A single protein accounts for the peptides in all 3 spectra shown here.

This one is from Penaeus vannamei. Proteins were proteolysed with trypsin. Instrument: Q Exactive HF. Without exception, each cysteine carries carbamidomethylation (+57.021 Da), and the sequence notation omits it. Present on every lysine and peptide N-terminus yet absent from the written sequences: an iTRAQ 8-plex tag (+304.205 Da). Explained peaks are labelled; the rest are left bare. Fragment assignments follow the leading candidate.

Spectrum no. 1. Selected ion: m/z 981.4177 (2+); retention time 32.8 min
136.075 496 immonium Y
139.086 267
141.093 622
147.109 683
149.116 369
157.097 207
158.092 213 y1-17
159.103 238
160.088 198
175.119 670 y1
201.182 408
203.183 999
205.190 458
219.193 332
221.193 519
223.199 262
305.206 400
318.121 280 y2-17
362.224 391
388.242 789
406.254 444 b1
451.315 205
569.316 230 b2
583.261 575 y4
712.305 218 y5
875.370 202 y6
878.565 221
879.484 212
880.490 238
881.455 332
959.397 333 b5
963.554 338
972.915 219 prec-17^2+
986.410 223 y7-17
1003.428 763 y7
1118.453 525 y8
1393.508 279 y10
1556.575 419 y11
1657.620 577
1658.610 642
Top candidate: TYCDDQYEFTCR (confidence 0.99)

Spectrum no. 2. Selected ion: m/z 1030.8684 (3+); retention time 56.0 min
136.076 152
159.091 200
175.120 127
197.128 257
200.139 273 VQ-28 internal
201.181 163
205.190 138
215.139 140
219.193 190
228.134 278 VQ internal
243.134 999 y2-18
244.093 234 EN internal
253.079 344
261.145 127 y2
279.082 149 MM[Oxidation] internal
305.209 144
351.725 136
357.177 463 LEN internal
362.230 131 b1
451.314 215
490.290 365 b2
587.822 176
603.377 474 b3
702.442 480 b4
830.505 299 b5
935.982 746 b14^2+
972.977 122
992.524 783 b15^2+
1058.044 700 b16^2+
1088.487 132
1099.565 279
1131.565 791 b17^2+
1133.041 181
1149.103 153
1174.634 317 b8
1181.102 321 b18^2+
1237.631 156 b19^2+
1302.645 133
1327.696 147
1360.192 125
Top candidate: GQIVQSQEPANREEIMM[Oxidation]VLENIEL (confidence 0.95)

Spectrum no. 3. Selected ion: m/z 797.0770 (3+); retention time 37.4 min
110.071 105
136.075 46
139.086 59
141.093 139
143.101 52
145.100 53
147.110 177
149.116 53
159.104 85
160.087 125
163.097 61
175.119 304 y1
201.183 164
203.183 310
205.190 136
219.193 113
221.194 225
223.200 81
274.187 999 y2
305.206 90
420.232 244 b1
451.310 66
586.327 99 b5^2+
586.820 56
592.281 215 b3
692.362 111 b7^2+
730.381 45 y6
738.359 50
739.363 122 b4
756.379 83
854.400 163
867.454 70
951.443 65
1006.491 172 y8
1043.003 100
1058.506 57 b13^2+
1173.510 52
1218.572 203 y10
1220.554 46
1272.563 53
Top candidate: DGDFKPDFENQVDVR (confidence 0.99)

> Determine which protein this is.
Putative basement membrane-specific heparan sulfate proteoglycan core protein-like (C7M84_024879, A0A423TZT5).

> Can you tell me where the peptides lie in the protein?
DGDFKPDFENQVDVR (5-19), GQIVQSQEPANREEIMMVLENIEL (33-56), TYCDDQYEFTCR (481-492).

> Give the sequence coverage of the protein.
Sequence coverage: 51/690 residues, 7%.